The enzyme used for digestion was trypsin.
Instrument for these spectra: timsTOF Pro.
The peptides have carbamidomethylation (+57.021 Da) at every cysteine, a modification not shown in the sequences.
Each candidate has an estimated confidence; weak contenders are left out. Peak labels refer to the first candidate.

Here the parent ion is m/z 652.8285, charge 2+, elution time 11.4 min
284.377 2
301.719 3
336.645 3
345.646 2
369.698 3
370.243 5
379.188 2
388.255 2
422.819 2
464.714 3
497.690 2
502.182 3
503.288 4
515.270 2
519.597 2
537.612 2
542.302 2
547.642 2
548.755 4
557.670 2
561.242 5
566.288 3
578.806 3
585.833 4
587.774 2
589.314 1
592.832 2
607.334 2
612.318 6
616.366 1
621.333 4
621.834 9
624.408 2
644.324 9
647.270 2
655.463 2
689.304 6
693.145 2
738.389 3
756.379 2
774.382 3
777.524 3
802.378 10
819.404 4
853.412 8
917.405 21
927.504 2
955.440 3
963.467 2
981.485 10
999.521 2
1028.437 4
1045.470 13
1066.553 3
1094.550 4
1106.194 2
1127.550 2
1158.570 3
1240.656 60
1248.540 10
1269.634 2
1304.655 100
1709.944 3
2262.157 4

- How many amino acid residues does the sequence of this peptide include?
  A total of 10 residues.

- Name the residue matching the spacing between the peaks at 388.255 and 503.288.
  A gap of 115.033 fits aspartate (D), residue mass 115.027.

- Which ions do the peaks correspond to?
  b5-NH3^2+: 336.645
y3-H2O: 370.243
y3: 388.255
y4: 503.288
b4: 561.242
y5: 616.366
precursor-NH3^2+: 644.324
b5: 689.304
b6-CH4SO: 738.389
b6: 802.378
b7-CH4SO: 853.412
b7: 917.405
b8-NH3: 1028.437
b8: 1045.470
b9: 1158.570
precursor: 1304.655

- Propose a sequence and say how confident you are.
  RM(ox)EQQIDQIK, probability 99%